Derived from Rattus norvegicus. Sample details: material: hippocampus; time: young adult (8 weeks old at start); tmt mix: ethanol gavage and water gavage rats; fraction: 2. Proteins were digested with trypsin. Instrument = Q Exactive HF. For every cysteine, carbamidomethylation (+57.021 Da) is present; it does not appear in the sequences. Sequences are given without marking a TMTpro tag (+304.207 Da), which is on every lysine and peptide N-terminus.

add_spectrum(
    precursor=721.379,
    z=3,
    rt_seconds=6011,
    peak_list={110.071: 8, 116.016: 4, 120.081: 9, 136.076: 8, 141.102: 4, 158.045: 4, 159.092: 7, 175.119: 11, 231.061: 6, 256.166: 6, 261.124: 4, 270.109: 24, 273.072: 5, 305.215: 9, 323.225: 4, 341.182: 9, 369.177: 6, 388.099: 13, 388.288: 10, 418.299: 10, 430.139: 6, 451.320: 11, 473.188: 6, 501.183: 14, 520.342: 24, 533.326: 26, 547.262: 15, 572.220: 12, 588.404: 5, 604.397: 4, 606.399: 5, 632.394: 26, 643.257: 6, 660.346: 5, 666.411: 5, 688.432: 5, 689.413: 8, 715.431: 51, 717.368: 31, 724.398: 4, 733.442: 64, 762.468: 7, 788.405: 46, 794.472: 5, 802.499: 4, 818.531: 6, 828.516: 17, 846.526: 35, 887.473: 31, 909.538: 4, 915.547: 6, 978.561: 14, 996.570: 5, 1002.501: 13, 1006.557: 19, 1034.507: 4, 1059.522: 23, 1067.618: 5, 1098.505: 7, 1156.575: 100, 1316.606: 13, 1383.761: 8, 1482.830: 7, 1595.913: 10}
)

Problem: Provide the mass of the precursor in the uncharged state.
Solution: Taking the proton mass 1.00728 off the m/z and then multiplying by 3 gives 2161.115 Da.

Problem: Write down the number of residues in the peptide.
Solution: Length: 17 residues.

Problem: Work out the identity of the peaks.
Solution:
y1 +R	175.119
y4 +GWE	547.262
y5 +I	660.346
y6 +G	717.368
y7 +A	788.405
y8 +V	887.473
y9 +D	1002.501
y10 +G	1059.522
y11 +P	1156.575
y12 +C	1316.606
b1 +L	418.299
b2 +D	533.326
b3 +V	632.394
b4 +T	733.442
b5 +L	846.526
b6 +C	1006.557
b4-H2O	715.431
b5-H2O	828.516
a3	604.397
a5	818.531
a6	978.561
internal PGD	270.109
internal PGDV	369.177
internal CPGD	430.139
immonium W	159.092
cleaved tag	305.215

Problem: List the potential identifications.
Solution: LDVTLCPGDVAGIGWER [99%]

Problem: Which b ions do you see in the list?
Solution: b1, b2, b3, b4, b5 and b6.

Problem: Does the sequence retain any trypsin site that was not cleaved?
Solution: Zero.

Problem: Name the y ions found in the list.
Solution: y1, y4, y5, y6, y7, y8, y9, y10, y11 and y12.